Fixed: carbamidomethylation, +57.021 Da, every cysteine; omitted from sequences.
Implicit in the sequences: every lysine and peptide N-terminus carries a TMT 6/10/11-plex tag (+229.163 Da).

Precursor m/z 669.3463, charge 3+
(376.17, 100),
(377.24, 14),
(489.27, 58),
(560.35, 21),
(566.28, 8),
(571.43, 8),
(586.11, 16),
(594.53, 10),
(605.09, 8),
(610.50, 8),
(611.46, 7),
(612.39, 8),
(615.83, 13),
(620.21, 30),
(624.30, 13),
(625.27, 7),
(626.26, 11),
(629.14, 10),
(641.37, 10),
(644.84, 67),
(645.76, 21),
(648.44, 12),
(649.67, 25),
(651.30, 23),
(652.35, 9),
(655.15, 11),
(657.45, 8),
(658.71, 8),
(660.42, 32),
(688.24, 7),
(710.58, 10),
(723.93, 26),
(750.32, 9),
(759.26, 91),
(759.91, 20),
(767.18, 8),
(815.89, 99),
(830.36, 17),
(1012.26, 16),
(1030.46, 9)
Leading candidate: unassigned
Precursor neutral mass: 2005.017 Da

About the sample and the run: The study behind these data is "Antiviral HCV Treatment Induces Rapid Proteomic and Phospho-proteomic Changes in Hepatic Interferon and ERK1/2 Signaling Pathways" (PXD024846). Origin (species): Homo sapiens. Sample conditions: material: liver biopsy; clinical group: chronic hepatitis C virus infection; treatment: before and after direct-acting antiviral therapy mixed in TMT plex. The data come from Orbitrap Fusion. Fragment masses are of low resolution, good to about 0.5 m/z.